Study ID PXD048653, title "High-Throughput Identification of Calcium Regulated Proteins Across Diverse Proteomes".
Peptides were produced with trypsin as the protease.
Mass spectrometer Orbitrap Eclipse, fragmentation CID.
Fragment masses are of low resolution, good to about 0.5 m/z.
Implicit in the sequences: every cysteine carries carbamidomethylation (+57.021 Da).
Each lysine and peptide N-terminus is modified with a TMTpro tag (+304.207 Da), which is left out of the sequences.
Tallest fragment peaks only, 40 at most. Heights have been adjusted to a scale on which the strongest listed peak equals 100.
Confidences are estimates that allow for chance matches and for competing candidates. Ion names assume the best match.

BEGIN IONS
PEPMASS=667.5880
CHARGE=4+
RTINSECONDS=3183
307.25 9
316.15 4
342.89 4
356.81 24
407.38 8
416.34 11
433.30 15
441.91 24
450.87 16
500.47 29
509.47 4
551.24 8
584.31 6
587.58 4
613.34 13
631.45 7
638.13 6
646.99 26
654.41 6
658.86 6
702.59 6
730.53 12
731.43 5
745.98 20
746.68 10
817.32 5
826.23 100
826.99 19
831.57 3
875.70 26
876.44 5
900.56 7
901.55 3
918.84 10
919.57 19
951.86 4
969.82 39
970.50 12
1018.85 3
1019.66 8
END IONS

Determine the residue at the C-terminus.
Arginine, symbol R.

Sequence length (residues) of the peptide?
Number of residues: 21.

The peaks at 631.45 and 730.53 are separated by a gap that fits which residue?
Measured gap 99.08 versus residue mass 99.07: a match to valine (V).

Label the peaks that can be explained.
b5 2+ 416.34
b1 433.30
y14 3+ 551.24
y15 3+ 584.31
y10 2+ 587.58
b3-H2O or y16 3+ 613.34
b3 631.45
y11 2+ 638.13
y17 3+ 646.99
b4 730.53
b4 iso1 731.43
y13 2+ or y20 3+ 745.98
y14 2+ 826.23
b5 831.57
y15 2+ 875.70
b6-H2O 900.56
y16 2+ or b6 918.84
y17 2+ 969.82

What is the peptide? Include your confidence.
  QPTVTSVCSETSQELAEGQRR: 0.99

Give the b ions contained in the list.
b1, b3, b4 and b5.

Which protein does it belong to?
PDZ and LIM domain protein 5 (PDLIM5, Q96HC4), residues 206 to 226.